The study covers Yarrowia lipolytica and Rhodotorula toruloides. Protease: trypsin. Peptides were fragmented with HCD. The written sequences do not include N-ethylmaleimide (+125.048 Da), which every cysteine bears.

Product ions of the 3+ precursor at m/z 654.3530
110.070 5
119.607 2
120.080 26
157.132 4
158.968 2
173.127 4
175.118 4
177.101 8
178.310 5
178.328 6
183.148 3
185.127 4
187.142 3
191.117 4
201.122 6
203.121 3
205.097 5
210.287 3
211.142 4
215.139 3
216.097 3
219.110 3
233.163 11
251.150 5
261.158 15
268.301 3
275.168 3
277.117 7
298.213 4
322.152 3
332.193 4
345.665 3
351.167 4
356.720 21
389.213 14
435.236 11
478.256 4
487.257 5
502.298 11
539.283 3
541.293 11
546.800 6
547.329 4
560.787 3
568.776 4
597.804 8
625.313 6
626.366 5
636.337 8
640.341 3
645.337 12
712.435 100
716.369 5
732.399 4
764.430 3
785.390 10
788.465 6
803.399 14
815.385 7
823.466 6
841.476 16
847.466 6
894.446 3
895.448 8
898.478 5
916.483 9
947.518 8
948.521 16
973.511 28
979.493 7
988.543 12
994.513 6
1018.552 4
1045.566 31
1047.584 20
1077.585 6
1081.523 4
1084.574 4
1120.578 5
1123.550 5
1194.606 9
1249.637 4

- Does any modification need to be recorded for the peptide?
  No reportable modification.

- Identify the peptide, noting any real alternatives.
  SPHLPPSSLGFEPLIGGQK
Conf.: confident

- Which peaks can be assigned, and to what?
  - 110.070: imm(H)
- 120.080: imm(F)
- 173.127: internal-SL-CO
- 177.101: internal-GF-CO
- 183.148: internal-LP-CO
- 201.122: internal-SL
- 205.097: internal-GF
- 211.142: internal-LP
- 251.150: internal-HL
- 275.168: y2
- 277.117: internal-FE
- 322.152: b3
- 332.193: y3
- 356.720: y7 2+
- 389.213: y4
- 435.236: b4
- 478.256: b10-H2O 2+
- 487.257: b10 2+
- 502.298: y5
- 539.283: internal-PPSSLG
- 560.787: b11 2+
- 625.313: b12 2+
- 712.435: y7
- 716.369: b7
- 785.390: b8-H2O
- 803.399: b8
- 823.466: y8-H2O
- 841.476: y8
- 898.478: b9-H2O
- 916.483: b9
- 973.511: b10
- 988.543: y9
- 1045.566: y10
- 1120.578: b11

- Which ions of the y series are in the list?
  y2, y3, y4, y5, y7, y8, y9 and y10.

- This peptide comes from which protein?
  BY PROTMAP: gi|472581523|gb|EMS19257.1| glycosyltransferase family 31 protein [Rhodosporidium toruloides NP11] gi|647397024|emb|CDR39791.1| RHTO0S04e09538g1_1 [Rhodosporidium toruloides] (FGENESH: predicted gene_1.388, A0A0K3C773, Rhodotorula toruloides), residues 14 to 32.

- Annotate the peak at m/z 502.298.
  Ion y5 is the peak at m/z 502.298: the last 5 residues (IGGQK), charge 1+.